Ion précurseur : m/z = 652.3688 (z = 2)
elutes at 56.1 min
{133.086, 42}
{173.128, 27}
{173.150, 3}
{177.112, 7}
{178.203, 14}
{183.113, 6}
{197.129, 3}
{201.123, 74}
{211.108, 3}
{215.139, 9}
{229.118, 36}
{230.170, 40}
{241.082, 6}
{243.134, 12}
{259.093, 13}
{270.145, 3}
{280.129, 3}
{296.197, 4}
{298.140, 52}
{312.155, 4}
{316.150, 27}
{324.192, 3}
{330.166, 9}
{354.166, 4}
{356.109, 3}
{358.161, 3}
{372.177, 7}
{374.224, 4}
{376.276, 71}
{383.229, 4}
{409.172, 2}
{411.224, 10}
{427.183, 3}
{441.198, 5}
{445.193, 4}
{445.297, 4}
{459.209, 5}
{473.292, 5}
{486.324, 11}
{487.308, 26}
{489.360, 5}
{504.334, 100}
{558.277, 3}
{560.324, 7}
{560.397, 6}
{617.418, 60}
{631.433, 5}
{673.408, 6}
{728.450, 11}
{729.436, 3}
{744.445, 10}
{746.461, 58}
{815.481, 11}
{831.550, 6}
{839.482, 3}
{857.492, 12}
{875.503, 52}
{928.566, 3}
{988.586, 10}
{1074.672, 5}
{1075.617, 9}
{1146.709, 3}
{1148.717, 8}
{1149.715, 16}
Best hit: ELSVEEQIK[TMT6plex]
Match confidence: 0.99
Mods: a TMT 6/10/11-plex tag on K9 | Theoretical neutral mass: 1302.7234 Da | Error: -0.3 ppm | Intensity explained: 45% | Organism: Mus musculus | Order taken from the database: E1-L2
Annotation: y1 = 376.276, y2 = 489.360, y3 = 617.418, y4 = 746.461, y5 = 875.503, b2 = 243.134, b3 = 330.166, b5 = 558.277, y4-H2O = 728.450, y4-NH3 = 729.436, y5-H2O = 857.492, b3-H2O = 312.155, b4-H2O = 411.224, a2 = 215.139, internal SVE-H2O = 298.140, internal SVE = 316.150, internal VEE = 358.161, internal SVEE = 445.193, cleaved tag = 230.170

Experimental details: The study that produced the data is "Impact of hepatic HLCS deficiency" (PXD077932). Organism of origin: Mus musculus. Sample details: run type: fraction series; material: liver; genotype: Hlcs floxed; time: 24 h fasted; tmt mix: eGFP-injected control and iCre-injected Hlcs liver knockout; fraction: 11. The sample was digested using trypsin. Which instrument and fragmentation? Orbitrap Fusion Lumos and HCD.